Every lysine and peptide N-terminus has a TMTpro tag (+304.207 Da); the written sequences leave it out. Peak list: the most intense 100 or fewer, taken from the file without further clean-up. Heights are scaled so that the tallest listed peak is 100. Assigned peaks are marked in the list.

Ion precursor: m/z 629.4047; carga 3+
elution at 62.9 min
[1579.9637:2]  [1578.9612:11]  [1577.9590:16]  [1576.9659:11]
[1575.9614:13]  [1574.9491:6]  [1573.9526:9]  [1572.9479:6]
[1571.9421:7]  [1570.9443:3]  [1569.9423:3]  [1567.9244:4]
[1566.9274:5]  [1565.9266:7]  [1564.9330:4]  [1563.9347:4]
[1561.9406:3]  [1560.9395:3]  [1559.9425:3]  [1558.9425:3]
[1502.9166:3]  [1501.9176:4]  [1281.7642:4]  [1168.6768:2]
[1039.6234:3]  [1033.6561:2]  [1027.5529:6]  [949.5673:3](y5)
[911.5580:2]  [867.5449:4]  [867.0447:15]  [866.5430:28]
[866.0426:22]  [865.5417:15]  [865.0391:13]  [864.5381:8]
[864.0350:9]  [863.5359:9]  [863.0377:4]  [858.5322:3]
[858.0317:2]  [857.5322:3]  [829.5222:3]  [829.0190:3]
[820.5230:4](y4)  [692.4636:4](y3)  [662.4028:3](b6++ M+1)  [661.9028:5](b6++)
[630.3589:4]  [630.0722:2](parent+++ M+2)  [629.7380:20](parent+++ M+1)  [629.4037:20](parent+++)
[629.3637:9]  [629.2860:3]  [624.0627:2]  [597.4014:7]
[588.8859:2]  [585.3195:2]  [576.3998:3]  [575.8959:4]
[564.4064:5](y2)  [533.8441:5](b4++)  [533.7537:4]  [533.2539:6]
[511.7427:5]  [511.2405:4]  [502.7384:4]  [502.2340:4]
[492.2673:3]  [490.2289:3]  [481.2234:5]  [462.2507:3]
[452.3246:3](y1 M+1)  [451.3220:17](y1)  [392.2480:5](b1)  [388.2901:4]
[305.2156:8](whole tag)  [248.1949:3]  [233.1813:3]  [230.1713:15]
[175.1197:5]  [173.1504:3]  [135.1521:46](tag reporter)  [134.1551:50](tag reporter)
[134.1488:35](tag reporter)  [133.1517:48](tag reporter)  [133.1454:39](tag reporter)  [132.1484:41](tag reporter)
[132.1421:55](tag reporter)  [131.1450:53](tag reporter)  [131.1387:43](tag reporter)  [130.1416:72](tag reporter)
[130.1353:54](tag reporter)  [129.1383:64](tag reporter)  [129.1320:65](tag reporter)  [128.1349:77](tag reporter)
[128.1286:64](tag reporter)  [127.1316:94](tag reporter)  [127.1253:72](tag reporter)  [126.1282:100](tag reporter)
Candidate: SLKEQQLK, probability 0.90
Modifications: only the fixed ones
Calculated monoisotopic mass: 1885.1818 Da
Precursor mass error: +5.5 ppm
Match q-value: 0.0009
Source protein: F-BAR and double SH3 domains protein 2 (Fchsd2, Q3USJ8)
Protein positions: 121-128
Measured neutral mass: 1885.192 Da
Residues whose order the peaks leave open: L2-K3

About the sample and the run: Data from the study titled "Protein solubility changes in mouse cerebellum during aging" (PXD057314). Material from Mus musculus was analysed. Sample conditions: run type: fraction series; material: cerebellum; fraction: 20. Cleaved with trypsin. The measurements used Orbitrap Exploris 480 as the mass spectrometer and HCD for fragmentation.